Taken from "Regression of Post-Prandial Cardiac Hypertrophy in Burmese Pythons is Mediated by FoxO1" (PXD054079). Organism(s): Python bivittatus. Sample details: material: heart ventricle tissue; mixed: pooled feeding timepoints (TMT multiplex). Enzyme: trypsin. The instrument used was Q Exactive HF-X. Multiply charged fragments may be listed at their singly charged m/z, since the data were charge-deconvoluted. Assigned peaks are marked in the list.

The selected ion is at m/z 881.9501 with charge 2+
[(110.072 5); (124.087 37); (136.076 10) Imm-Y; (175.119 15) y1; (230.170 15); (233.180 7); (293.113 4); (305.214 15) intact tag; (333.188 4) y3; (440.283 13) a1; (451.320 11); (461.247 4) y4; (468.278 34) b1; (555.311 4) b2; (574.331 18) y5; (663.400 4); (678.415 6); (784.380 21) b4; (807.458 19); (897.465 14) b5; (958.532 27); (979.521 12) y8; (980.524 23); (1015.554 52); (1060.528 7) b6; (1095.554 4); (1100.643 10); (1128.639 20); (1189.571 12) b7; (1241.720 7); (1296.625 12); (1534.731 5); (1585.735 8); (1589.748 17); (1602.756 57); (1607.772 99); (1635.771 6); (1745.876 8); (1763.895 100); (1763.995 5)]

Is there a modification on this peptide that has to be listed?
Yes, the following: a TMTpro tag on the N-terminus.

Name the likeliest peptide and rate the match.
(tmtpro)-YSNDLYELQASR
How sure: 0.99